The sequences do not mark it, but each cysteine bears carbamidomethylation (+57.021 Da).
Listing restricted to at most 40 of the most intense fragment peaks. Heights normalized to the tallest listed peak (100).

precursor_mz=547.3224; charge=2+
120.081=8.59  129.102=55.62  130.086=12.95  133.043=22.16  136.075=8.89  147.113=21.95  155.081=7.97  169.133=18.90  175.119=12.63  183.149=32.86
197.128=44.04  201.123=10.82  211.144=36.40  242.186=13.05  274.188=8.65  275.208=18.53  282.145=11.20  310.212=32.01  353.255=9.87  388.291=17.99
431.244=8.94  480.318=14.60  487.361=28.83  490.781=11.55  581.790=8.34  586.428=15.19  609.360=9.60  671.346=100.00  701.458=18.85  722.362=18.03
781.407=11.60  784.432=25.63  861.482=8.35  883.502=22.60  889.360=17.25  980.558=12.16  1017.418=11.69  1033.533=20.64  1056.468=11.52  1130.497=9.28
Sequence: IPVIPNGEVR, 99%
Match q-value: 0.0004
Protein's organism: Dicentrarchus labrax
Residues whose order the peaks leave open: P5-E8
Interpreted peaks: y(1) 175.119; a(2) 183.149; b(2) 211.144; y(2) 274.188; b(3) 310.212; y(9)^2+ 490.781; y(6) 671.346; y(7) 784.432; y(8) 883.502; y(9) 980.558

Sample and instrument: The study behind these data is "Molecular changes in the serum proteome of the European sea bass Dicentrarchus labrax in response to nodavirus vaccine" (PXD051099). Sample species: Dicentrarchus labrax. For digestion, trypsin was used. What were the spectra measured on? Orbitrap Exploris 480.